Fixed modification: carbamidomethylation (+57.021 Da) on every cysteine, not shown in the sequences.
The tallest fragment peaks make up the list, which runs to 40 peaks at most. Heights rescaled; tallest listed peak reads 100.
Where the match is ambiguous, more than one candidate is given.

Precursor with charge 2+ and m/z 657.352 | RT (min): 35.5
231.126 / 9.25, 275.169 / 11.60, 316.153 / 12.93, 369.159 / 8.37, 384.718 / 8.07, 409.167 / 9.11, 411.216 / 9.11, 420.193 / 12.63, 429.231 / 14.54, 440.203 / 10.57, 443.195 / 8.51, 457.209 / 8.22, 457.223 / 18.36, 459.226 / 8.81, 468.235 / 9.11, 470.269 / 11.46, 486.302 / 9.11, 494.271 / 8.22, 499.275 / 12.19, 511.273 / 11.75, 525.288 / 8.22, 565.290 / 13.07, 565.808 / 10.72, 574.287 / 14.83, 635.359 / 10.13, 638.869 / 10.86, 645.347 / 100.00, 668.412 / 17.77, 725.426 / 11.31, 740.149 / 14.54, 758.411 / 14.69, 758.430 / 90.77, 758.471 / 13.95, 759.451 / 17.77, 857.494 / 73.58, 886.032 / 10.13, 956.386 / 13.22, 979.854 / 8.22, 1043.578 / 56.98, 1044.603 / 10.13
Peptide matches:
1. GNVWVIGAQNAGK (fairly confident, 90%)
Elemental formula: C58H92N18O17
Calculated monoisotopic mass: 1312.6888 Da
Share of listed intensity explained: 41%
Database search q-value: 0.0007
Stretches of unproven order: G1-V3, G7-N10, A11-K13
Explained peaks:
231.126 / 9.25 none, 275.169 / 11.60 y_3, 316.153 / 12.93 none, 369.159 / 8.37 none, 384.718 / 8.07 none, 409.167 / 9.11 none, 411.216 / 9.11 none, 420.193 / 12.63 none, 429.231 / 14.54 a_4, 440.203 / 10.57 b_4-NH3, 443.195 / 8.51 none, 457.209 / 8.22 none, 457.223 / 18.36 b_4, 459.226 / 8.81 none, 468.235 / 9.11 none, 470.269 / 11.46 none, 486.302 / 9.11 none, 494.271 / 8.22 none, 499.275 / 12.19 none, 511.273 / 11.75 none, 525.288 / 8.22 none, 565.290 / 13.07 none, 565.808 / 10.72 none, 574.287 / 14.83 none, 635.359 / 10.13 none, 638.869 / 10.86 none, 645.347 / 100.00 y_7, 668.412 / 17.77 none, 725.426 / 11.31 none, 740.149 / 14.54 none, 758.411 / 14.69 y_8, 758.430 / 90.77 none, 758.471 / 13.95 none, 759.451 / 17.77 none, 857.494 / 73.58 y_9, 886.032 / 10.13 none, 956.386 / 13.22 none, 979.854 / 8.22 none, 1043.578 / 56.98 y_10, 1044.603 / 10.13 none

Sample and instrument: Sample: Arabidopsis thaliana. Sample details: material: seedlings; time: 10 days; extract: anti-GFP immunoprecipitation. Proteolysis: trypsin. Spectra were acquired by CID fragmentation; the instrument was timsTOF Pro.